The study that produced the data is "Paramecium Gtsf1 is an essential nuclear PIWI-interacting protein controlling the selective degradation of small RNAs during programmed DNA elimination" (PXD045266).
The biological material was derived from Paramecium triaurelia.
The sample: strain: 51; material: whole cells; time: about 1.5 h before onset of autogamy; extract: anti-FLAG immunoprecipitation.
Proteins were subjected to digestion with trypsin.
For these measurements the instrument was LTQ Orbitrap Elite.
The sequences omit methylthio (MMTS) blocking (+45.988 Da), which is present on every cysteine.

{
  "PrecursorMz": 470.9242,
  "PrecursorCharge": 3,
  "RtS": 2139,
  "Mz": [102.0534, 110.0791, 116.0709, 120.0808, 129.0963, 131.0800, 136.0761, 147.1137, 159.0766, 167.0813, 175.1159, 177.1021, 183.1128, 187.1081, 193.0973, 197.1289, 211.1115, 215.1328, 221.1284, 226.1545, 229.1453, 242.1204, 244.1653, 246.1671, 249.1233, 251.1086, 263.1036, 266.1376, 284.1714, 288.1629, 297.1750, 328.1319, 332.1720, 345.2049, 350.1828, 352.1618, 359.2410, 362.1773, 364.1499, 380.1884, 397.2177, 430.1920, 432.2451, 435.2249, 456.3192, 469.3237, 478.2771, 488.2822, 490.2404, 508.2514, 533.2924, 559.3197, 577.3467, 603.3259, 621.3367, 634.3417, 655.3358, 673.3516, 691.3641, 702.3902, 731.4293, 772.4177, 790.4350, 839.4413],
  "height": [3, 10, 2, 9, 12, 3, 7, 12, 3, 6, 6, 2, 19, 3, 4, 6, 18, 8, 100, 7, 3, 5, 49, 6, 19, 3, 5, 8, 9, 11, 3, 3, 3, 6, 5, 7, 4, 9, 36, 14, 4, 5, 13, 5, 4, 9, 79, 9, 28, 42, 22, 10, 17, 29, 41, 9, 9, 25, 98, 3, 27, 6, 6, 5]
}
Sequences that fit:
* EIHQIVGTTSTPK [99%]
Modified residues: none | Chemical formula: C61H103N17O21 | Mass error: -0.5 ppm | Bonds covered: 9 of 12 | Neutral mass: 1409.751 Da | Order not fixed by the main ion series: E1-H3, S10-T11
Marked peaks:
a1 102.0534
int. GT-CO 131.0800
y1 147.1137
int. GT 159.0766
y2-H2O 226.1545
y2 244.1653
b3-H2O 362.1773
b3 380.1884
y4 432.2451
b4-H2O 490.2404
b4 508.2514
y5 533.2924
b5-H2O 603.3259
b5 621.3367
y6 634.3417
y7-H2O 673.3516
y7 691.3641
b6-H2O 702.3902
y8-H2O 772.4177
y8 790.4350
Likely also present: TFDVPPHK [z=2] - b2 249.1233, y2 284.1714, b3 364.1499, y4 478.2771, y5 577.3467, y7 839.4413